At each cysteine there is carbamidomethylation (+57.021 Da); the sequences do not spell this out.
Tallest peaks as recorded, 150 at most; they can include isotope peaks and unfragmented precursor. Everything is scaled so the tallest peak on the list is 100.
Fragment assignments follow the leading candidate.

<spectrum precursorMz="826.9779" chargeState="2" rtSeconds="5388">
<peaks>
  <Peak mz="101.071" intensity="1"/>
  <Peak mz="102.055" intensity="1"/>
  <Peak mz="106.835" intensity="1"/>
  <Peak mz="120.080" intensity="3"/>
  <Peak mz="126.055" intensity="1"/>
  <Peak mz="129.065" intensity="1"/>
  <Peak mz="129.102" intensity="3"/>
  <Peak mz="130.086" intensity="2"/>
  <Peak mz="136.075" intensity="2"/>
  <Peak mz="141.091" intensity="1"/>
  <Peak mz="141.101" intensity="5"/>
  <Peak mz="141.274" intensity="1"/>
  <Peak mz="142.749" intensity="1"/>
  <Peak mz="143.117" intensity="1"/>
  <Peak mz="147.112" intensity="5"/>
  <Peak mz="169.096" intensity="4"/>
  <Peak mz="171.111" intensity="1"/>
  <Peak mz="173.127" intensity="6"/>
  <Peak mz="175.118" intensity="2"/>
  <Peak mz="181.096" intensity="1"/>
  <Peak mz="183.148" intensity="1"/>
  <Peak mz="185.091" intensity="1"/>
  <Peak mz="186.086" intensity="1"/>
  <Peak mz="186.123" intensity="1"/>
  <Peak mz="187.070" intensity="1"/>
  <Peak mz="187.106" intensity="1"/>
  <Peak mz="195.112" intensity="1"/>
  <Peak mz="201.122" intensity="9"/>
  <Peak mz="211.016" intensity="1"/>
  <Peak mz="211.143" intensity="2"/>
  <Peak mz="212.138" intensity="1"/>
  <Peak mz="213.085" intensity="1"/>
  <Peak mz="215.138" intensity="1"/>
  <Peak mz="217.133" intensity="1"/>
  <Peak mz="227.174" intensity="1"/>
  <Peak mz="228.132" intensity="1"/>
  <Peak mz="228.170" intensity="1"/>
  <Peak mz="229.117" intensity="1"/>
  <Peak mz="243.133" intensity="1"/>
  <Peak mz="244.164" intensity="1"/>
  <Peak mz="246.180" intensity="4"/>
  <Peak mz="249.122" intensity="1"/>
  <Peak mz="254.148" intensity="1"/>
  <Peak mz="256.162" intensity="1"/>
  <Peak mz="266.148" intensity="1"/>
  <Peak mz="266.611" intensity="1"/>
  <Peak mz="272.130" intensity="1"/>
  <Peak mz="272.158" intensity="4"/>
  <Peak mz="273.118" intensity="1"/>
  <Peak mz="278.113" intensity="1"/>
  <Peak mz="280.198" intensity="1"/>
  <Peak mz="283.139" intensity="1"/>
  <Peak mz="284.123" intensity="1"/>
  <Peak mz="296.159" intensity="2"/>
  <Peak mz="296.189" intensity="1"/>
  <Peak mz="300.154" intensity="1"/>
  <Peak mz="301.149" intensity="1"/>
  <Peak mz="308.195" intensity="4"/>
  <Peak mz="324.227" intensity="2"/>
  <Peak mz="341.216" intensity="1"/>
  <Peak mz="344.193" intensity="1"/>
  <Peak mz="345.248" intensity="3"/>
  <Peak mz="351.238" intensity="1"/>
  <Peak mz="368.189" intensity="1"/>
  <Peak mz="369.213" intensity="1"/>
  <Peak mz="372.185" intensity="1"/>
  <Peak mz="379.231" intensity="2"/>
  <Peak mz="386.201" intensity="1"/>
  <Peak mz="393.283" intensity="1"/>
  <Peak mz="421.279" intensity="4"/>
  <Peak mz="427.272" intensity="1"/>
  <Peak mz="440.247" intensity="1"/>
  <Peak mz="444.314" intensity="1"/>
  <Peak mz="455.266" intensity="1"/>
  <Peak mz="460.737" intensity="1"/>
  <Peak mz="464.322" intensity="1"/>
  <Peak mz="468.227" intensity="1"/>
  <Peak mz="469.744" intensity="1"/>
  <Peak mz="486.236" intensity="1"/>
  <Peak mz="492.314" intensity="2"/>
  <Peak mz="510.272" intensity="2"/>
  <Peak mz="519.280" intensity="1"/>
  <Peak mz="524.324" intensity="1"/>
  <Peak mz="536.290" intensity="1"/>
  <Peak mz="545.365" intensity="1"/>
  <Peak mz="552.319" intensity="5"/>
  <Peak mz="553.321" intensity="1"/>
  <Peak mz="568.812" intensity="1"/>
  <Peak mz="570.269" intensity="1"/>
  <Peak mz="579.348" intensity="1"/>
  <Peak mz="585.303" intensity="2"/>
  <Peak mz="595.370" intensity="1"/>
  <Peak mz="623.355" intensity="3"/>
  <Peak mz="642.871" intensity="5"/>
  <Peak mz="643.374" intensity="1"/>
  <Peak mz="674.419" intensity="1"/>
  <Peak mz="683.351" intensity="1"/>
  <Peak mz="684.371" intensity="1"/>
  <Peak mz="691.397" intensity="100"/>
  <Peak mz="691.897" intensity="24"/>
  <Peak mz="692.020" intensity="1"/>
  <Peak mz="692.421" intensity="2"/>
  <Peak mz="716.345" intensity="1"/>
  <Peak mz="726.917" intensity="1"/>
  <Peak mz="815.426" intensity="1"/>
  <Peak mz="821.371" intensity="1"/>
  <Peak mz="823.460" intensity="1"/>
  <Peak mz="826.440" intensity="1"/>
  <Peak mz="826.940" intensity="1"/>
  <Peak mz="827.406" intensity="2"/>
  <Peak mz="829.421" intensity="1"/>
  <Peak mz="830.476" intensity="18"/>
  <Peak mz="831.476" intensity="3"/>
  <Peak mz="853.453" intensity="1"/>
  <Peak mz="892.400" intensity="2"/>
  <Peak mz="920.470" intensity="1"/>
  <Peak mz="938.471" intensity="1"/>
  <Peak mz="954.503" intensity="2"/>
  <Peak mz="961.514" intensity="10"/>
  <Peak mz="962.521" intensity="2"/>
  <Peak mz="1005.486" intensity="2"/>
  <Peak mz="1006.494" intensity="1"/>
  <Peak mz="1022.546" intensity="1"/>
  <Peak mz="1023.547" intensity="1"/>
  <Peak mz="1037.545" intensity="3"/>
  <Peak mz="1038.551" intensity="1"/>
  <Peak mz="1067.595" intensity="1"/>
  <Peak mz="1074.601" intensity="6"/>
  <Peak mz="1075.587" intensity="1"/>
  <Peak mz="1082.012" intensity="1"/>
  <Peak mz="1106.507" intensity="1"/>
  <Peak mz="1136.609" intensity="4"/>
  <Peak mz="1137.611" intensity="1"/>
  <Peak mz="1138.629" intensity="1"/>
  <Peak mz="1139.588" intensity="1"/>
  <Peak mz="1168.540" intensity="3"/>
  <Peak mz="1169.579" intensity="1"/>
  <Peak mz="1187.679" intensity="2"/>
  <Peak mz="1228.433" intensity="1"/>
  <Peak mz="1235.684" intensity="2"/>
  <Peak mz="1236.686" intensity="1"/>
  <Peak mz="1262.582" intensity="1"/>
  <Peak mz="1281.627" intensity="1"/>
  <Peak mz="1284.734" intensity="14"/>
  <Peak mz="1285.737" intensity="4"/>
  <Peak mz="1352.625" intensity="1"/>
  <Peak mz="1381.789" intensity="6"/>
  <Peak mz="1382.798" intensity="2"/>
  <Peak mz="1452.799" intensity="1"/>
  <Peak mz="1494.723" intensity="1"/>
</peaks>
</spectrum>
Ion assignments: 129.102 = y(1)-H2O, 130.086 = y(1)-NH3, 141.101 = int. AP-CO, 143.117 = int. VA-CO, 147.112 = y(1), 169.096 = int. AP, 171.111 = int. VA, 173.127 = a(2), 183.148 = int. PL-CO, 195.112 = int. PP, 201.122 = b(2), 211.143 = int. PL, 227.174 = int. LL, 228.170 = y(2)-H2O, 244.164 = a(3), 246.180 = y(2), 254.148 = b(3)-H2O, 266.148 = int. APP, 272.158 = b(3), 308.195 = int. PPL, 324.227 = int. PLL, 341.216 = a(4), 345.248 = y(3), 369.213 = b(4), 379.231 = int. APPL, 421.279 = int. PPLL, 444.314 = y(4), 455.266 = int. PLLM, 486.236 = int. PGMTV, 545.365 = y(5), 552.319 = int. PPLLM, 553.321 = int. PPLLM 13C, 579.348 = b(6), 585.303 = int. PGMTVV, 642.871 = y(12)++, 643.374 = y(12)++ 13C, 674.419 = b(7)-H2O, 691.397 = y(13)++, 691.897 = y(13)++ 13C, 726.917 = y(14)++, 830.476 = y(8), 831.476 = y(8) 13C, 961.514 = y(9), 962.521 = y(9) 13C, 1074.601 = y(10), 1187.679 = y(11), 1284.734 = y(12), 1285.737 = y(12) 13C, 1381.789 = y(13), 1382.798 = y(13) 13C
Likeliest peptide: TVAPPLLMPGMTVVVK
P(correct): 0.99
Modifications: none | Chemical formula: C76H133N17O19S2 | Calculated mass: 1651.9405 Da | Mass error: +0.4 ppm | Explained intensity: 74% | Bonds covered: 12 of 15 | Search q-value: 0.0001 | Residues the ladder does not order: T1-V2, P9-M11
Likely co-fragmented peptide: VSNALYLAMDELADK (2+), giving 187.106 = b(2), 301.149 = b(3), 372.185 = b(4), 821.371 = y(7), 892.400 = y(8), 1005.486 = y(9), 1281.627 = y(11)

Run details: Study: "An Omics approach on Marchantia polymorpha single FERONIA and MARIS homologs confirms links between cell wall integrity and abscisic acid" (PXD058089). The sample originates from Marchantia polymorpha. The digest was prepared with trypsin. Spectra were acquired by HCD fragmentation; the instrument was Q Exactive Plus.